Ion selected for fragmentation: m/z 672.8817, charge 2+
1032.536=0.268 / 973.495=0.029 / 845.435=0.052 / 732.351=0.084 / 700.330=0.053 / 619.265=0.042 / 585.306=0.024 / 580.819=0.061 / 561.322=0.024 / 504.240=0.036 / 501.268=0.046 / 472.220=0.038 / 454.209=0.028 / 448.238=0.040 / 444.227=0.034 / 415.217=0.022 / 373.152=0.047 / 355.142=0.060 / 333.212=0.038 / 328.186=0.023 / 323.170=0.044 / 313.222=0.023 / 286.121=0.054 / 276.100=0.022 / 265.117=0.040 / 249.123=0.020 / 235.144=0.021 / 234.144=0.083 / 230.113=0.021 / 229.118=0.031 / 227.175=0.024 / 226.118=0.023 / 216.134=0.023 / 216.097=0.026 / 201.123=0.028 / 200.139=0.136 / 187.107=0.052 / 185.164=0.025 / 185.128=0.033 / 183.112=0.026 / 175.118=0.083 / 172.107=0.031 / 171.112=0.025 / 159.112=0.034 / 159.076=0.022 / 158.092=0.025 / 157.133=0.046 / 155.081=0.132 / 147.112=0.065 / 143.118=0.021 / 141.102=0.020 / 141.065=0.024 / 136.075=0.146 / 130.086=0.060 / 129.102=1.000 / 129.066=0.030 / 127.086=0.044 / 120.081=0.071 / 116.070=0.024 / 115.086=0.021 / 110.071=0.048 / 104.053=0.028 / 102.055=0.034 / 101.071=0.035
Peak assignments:
147.112  y(1) +K
234.144  y(2) +S
333.212  y(3) +V
448.238  y(4) +D
561.322  y(5) +I
1032.536  y(10)
580.819  y(11) 2+ +K
185.128  b(2) +IA
313.222  b(3) +K
129.102  y(1)-H2O
130.086  y(1)-NH3
216.134  y(2)-H2O
157.133  a(2)
276.100  int(GMS)
286.121  int(PGM)
328.186  int(VID)
373.152  int(PGMS)
415.217  int(SVID)
472.220  int(PGMSV)
585.306  int(PGMSVI)
104.053  Imm-M
Matches:
* IAKPGMSVIDVSK	very strong
Mods: none | Bond coverage: 7 of 12 | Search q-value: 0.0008 | Residues the ladder does not order: I1-A2, P4-V8

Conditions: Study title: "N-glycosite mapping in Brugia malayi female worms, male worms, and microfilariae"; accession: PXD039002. Species: Brugia malayi. Experimental condition: material: microfilariae; time: microfilariae; treatment: PNGase F deglycosylation in 18O water; extract: total tryptic peptides (no enrichment). The protein sample was treated with trypsin for digestion. MS2 spectra: HCD, acquired on Q Exactive.